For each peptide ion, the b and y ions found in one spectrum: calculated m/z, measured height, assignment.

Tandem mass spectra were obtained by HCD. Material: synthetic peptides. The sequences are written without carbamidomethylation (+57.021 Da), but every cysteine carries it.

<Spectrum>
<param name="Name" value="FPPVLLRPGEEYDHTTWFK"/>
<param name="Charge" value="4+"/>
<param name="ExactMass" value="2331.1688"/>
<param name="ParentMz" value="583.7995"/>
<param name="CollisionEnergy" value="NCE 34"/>
<peak_mz>147.113 245.128 294.181 410.211 480.261 581.308 631.316 664.339 682.356 696.690 729.041 729.362 755.336 819.415 889.928 934.442 946.471 996.005</peak_mz>
<intensity>375 338 407 149 189 189 196 102 304 536 102 121 132 245 212 97 1000 376</intensity>
<annotation>"y1" "b2" "y2" "y6++" "y3" "y4" "y15+++" "y16+++" "y5" "y17+++" "y18+++" "b18+++" "y12++" "y6" "y14++" "y7" "y15++" "y16++"</annotation>
</Spectrum>

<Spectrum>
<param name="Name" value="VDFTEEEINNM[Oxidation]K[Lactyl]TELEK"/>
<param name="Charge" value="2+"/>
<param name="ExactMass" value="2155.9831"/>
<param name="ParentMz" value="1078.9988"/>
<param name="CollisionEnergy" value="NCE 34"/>
<peak_mz>147.113 215.103 276.155 362.171 389.239 619.330 819.446 966.481 1080.524 1194.567 1307.651</peak_mz>
<intensity>672 483 589 406 729 1000 583 381 582 973 663</intensity>
<annotation>"y1" "b2" "y2" "b3" "y3" "y5" "y6" "y7" "y8" "y9" "y10"</annotation>
</Spectrum>

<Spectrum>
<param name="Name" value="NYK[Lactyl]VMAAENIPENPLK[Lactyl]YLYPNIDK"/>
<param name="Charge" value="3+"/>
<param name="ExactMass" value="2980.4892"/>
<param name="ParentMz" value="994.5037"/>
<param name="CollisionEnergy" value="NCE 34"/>
<peak_mz>147.113 262.140 278.114 375.224 478.230 489.267 577.298 586.320 708.339 718.395 749.383 779.376 850.413 862.467 979.455 1025.530 1060.522 1093.498 1137.586 1206.582 1225.646 1338.730 1435.783 1549.826 1678.869 1775.921</peak_mz>
<intensity>99 160 49 100 672 73 219 1000 95 40 374 129 73 152 67 301 19 45 15 163 130 21 124 19 14 76</intensity>
<annotation>"y1" "y2" "b2" "y3" "b3" "y4" "b4" "y5" "b5" "y11++" "y6" "b6" "b7" "y7" "b8" "y8" "b17++" "b9" "y19++" "b10" "y9" "y10" "y11" "y12" "y13" "y14"</annotation>
</Spectrum>

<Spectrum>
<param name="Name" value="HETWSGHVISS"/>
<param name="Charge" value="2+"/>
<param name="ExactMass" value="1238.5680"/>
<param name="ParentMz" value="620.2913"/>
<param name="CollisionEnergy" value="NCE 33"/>
<peak_mz>193.082 267.109 306.166 368.156 418.178 467.712 524.254 542.293 554.236 567.770 641.268 686.347 698.289 835.348 872.426 934.417 973.474 1102.516</peak_mz>
<intensity>32 154 10 20 1000 277 35 12 10 10 10 8 187 158 14 39 22 13</intensity>
<annotation>"y2" "b2" "y3" "b3" "b7++" "b8++" "b9++" "y5" "b4" "b10++" "b5" "y7" "b6" "b7" "y8" "b8" "y9" "y10"</annotation>
</Spectrum>

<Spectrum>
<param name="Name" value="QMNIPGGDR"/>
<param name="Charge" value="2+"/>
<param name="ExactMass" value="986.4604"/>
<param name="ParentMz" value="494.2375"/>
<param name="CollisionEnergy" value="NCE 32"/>
<peak_mz>175.119 251.124 260.106 347.167 364.688 374.149 404.189 430.208 487.233 501.242 584.286 614.326 698.329 728.369 813.356 859.409</peak_mz>
<intensity>152 76 81 11 3 75 81 16 12 1000 2 70 1 290 5 46</intensity>
<annotation>"y1" "y5++" "b2" "y3" "y7++" "b3" "y4" "y8++" "b4" "y5" "b5" "y6" "b7" "y7" "b8" "y8"</annotation>
</Spectrum>